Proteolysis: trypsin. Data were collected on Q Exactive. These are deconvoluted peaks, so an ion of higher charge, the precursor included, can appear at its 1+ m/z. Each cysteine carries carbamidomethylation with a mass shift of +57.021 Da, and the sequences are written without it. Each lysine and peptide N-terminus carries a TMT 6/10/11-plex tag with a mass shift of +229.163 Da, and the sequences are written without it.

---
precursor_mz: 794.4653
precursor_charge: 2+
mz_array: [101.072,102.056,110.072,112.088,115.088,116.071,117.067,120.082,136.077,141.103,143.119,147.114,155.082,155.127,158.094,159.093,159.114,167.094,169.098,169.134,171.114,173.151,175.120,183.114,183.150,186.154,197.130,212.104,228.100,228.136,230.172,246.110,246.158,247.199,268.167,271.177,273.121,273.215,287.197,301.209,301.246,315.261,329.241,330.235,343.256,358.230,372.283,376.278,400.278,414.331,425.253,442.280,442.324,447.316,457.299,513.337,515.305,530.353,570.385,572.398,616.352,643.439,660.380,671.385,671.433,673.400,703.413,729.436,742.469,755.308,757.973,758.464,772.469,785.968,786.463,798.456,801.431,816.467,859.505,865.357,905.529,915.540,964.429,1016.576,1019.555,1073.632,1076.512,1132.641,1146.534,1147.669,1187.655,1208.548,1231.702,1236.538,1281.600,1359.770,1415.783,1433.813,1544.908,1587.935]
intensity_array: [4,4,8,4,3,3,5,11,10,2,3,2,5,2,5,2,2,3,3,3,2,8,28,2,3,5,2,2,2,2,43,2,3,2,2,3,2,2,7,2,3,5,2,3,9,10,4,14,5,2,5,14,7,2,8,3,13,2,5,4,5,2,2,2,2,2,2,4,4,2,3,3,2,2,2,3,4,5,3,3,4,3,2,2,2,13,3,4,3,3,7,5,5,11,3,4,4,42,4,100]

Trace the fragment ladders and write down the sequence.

Taking the precursor at m/z 794.4653 with its charge of 2+, we get a neutral mass of 1586.916 Da.

y series, C-terminal residue first, counted from water plus a proton (19.018):
y1 175.120: +156.102 = R
y? 673.400: +498.280 = a stretch that the mass alone does not identify
y? 772.469: +99.069 = V
y? 859.505: +87.036 = S
y? 1073.632: +214.127 = tentatively L/I + T, order unknown
Subtract the last y ion from the whole peptide (MH+): 514.29 = tentatively E + R, or V + W, after taking off the terminal +229.16, order unknown

Here is the b series, read from the N-terminus and starting from a proton (1.007):
b1 287.197: +286.190 = G with the terminal +229.16
b2 400.278: +113.081 = L/I
b3 515.305: +115.027 = D
b4 616.352: +101.047 = T
b5 729.436: +113.084 = L/I
b6 816.467: +87.031 = S
b7 915.540: +99.073 = V
b8 1016.576: +101.036 = T
b10 1187.655: +171.079 = tentatively G + N, order unknown
From the last b ion up to MH+ less water: 382.26 = a stretch that the mass alone does not identify

Between the cleavages of b 1187.655 and y 175.120, by the precursor mass: 226.16 = maybe L/I + L/I

These singly charged ions give only part of the sequence: GLDTLSVT<171.079><226.16>R. L = Leu or Ile.

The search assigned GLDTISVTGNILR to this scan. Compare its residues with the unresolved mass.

The gap of 171.079 is GN, calculated 171.064.
The gap of 226.16 is IL, calculated 226.168.
Whole peptide: calculated 1586.919 Da, measured 1586.916.

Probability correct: 99%
Peak identities:
1587.935 precursor
230.172 cleaved tag
175.120 y1
1073.632 y10
515.305 b3
287.197 b1
1187.655 b10
816.467 b6
158.094 y1-NH3
616.352 b4
400.278 b2
729.436 b5
112.088 R-NH3 immonium
372.283 a2
859.505 y8
915.540 b7
798.456 b6-H2O
271.177 y2-NH3
786.463 precursor-NH3++ 13C
673.400 y6
1016.576 b8
772.469 y7
785.968 precursor-NH3++